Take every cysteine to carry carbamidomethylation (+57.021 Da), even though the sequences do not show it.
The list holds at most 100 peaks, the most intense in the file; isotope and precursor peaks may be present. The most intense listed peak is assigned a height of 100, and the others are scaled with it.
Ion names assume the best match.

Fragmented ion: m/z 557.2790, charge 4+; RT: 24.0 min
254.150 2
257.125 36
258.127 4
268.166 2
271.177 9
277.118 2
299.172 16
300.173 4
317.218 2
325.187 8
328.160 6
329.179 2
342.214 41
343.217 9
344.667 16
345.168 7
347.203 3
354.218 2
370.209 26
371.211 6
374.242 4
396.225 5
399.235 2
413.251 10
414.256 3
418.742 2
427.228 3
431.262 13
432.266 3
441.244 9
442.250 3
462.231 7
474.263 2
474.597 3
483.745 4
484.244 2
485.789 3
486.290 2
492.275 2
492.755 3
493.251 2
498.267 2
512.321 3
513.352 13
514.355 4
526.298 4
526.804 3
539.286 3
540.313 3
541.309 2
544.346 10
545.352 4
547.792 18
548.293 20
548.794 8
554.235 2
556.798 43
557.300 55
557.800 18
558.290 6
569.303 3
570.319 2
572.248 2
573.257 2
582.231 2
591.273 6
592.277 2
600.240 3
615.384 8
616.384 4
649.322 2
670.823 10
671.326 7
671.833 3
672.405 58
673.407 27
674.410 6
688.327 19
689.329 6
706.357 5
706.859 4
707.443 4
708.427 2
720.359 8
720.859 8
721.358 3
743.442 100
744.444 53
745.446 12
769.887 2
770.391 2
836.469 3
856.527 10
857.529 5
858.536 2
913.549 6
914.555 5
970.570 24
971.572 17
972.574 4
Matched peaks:
347.203  y3
462.231  y4
591.273  y5
688.327  y6
344.667  y6++
271.177  b3
570.319  b6
670.823  b12++
720.359  b13++
769.887  b14++
573.257  y5-H2O
254.150  b3-NH3
345.168  y6++ iso1
592.277  y5 iso1
671.326  b12++ iso1
671.833  b12++ iso2
689.329  y6 iso1
720.859  b13++ iso1
721.358  b13++ iso2
770.391  b14++ iso1
Proposed sequence: AAKGELQFDHWGVVPEDTAR (prob. 0.90)
Formula: C99H148N28O31
Calculated monoisotopic mass: 2225.0865 Da
Bond coverage: 8 of 19
Source protein: Ribonucleoside-diphosphate reductase (MXAN_5057, Q1D2B1)
Location: 556-575
Protein's organism: Myxococcus xanthus
Observed mass: 2225.087 Da
Likely also present: AAGGIAGALGGIGK (2+), giving b4 257.125, y3 317.218, b5 370.209, y4 374.242, y5 431.262, b6 441.244, b7 498.267, y6 544.346, b8 569.303, y7 615.384, y8 672.405, y9 743.442, y10 856.527, y11 913.549, y12 970.570

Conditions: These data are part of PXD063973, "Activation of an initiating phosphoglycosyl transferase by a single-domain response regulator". Taxon: Myxococcus xanthus DK 1622. Sample details: strain: DK1622 background; material: cells. Proteins were proteolysed with trypsin. Run on Orbitrap Exploris 480, fragmented with HCD.